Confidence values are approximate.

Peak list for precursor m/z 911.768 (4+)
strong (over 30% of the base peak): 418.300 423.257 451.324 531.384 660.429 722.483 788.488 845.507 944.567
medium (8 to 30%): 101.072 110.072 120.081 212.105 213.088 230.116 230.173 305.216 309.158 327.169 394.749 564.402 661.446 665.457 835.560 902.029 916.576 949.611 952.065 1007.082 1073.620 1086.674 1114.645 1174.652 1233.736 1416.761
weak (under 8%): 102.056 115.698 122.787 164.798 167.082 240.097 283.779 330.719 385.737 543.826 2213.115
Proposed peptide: [+304.2071]-LLEQGVETQNPTQVGTALQVFHNLGTLK[+304.2071] (prob. 99%)
Molecular formula: C150[13C]14H269N39[15N]4O49; Calculated monoisotopic mass: 3643.0230 Da; Bonds covered: 18 of 27; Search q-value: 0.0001; From protein: Conserved oligomeric Golgi complex subunit 5 (Cog5, Q8C0L8); Organism: Mus musculus; Residues whose order the peaks leave open: Q9-N10, P11-V14, G15-V20
Annotation: 845.507 is b5, 660.429 is b3, 451.324 is y1, 788.488 is b4, 944.567 is b6, 418.300 is b1, 722.483 is y4, 531.384 is b2, 1073.620 is b7, 949.611 is y6, 1233.736 is y8, 835.560 is y5, 101.072 is immonium Q, 110.072 is immonium H, 327.169 is int PTQ, 212.105 is int NP, 902.029 is y14^2, 564.402 is y2, 309.158 is int PTQ-18, 665.457 is y3, 230.116 is int TQ, 1086.674 is y7, 1114.645 is y18^2, 305.216 is whole tag, 120.081 is immonium F, 1416.761 is b10, 916.576 is a6, 1174.652 is b8, 1007.082 is y16-17^2, 102.056 is immonium E, 543.826 is y7^2

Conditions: The origin of the sample is Mus musculus. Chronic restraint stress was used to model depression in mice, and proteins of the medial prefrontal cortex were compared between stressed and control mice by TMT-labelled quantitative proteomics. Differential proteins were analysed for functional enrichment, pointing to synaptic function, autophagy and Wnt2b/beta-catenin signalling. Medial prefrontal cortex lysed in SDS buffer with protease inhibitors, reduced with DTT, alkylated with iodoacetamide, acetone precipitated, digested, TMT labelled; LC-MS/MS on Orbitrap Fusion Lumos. Recorded for this sample: material: medial prefrontal cortex. Protein cleavage by trypsin. The instrument was Orbitrap Fusion Lumos.